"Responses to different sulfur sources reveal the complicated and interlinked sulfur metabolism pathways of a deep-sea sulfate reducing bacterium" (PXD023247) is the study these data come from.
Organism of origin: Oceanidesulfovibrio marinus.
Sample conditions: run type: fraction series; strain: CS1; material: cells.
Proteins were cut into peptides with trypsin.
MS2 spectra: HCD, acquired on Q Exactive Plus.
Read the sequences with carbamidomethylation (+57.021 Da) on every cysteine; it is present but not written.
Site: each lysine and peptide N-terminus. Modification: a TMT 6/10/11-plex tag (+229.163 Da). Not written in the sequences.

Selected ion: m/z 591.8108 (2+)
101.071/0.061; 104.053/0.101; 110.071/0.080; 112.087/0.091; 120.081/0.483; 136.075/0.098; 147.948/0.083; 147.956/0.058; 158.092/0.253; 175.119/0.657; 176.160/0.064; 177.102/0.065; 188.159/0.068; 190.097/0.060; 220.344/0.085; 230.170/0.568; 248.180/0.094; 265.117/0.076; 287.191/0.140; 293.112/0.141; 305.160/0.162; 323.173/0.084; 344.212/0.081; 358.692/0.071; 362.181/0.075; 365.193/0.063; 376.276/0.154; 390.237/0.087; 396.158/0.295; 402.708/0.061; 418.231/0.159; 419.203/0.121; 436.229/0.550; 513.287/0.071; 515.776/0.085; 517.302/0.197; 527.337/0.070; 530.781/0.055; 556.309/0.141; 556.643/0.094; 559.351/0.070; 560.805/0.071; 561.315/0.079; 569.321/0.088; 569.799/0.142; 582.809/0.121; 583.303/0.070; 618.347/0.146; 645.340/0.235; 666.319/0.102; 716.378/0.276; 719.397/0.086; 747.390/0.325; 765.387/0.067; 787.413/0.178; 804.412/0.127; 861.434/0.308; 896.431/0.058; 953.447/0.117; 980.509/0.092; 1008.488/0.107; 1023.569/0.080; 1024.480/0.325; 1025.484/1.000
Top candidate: GMVTEGGFR
Confidence in the match: almost certain, 99%
Modified residues: only the fixed ones
Error: +0.4 ppm
Explained intensity: 49%
Bond coverage: 8 of 8
Order not fixed by the main ion series: none
Fragment annotation: 104.053: immonium M, 112.087: immonium R-NH3, 120.081: immonium F, 158.092: y(1)-NH3+, 175.119: y(1)+, 230.170: cleaved tag, 287.191: b(1)+, 305.160: y(2)-NH3+, 362.181: y(3)-NH3+, 390.237: a(2)+, 418.231: b(2)+, 419.203: y(4)-NH3+, 436.229: y(4)+, 517.302: b(3)+, 582.809: p-H2O++, 618.347: b(4)+, 666.319: y(6)+, 719.397: a(5)+, 747.390: b(5)+, 765.387: y(7)+, 804.412: b(6)+, 861.434: b(7)+, 896.431: y(8)+